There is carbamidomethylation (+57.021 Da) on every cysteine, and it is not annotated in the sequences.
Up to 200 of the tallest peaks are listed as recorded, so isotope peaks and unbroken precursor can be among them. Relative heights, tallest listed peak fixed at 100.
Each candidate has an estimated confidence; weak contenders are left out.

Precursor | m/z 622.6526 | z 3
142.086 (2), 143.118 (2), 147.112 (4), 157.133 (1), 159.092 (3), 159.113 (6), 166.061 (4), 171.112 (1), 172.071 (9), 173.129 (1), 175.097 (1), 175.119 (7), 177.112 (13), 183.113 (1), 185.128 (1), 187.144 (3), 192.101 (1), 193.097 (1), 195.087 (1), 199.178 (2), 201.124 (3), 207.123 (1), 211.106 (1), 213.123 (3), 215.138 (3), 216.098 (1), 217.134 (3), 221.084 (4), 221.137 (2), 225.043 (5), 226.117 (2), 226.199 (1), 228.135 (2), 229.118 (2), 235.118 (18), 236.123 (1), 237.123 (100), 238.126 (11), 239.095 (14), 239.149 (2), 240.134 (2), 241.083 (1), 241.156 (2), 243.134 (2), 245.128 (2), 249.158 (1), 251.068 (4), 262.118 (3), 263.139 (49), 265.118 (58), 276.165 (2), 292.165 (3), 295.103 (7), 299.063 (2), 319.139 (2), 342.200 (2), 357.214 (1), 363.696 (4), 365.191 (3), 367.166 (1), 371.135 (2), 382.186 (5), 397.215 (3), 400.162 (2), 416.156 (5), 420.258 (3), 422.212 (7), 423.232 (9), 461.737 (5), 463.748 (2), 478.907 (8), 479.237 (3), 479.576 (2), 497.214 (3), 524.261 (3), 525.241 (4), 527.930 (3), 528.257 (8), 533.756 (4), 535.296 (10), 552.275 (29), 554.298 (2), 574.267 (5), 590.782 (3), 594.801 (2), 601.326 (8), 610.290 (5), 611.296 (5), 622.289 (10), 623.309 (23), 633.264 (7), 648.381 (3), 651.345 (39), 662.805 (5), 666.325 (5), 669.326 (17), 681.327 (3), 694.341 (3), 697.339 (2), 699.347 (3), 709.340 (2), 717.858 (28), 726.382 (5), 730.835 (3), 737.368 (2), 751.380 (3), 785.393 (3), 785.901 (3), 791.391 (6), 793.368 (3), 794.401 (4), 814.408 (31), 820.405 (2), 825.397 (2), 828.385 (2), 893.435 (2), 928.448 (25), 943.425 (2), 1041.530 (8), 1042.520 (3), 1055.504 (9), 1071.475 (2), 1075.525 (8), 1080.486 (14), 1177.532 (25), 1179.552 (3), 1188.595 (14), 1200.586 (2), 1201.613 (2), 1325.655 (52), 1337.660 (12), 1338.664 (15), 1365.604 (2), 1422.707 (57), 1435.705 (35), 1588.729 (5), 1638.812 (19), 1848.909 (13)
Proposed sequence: INHGILYDEEKYKPF
Confidence: strong, 90%
Modified residues: none
Theoretical neutral mass: 1864.9359 Da
Mass error: +0.0 ppm
Observed mass: 1864.936 Da
Explained peaks:
y2: 263.139
y13: 1638.812
b5: 535.296
b9: 1055.504
b9²⁺: 528.257
b4: 422.212
y7-H2O²⁺: 461.737
y10²⁺: 666.325
y6-NH3: 794.401
b6: 648.381
b3: 365.191
b7-H2O²⁺: 397.215
y12²⁺: 751.380
y4: 554.298
y2-H2O: 245.128
b2: 228.135
b2-NH3: 211.106

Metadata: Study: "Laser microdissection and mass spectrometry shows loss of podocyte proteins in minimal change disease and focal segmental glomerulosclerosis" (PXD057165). Sample source (organism): Homo sapiens. FFPE kidney sections on PEN slides, deparaffinized; glomeruli laser-microdissected; proteins extracted by heating at 98°C in Tris/zwittergent, reduced with TCEP, alkylated with iodoacetamide, digested with trypsin/LysC; label-free LC-MS/MS on Q Exactive. Recorded for this sample: material: kidney glomeruli (laser-microdissected, FFPE biopsy); clinical group: membranous nephropathy. Digestion enzyme: trypsin. MS/MS acquired on Q Exactive.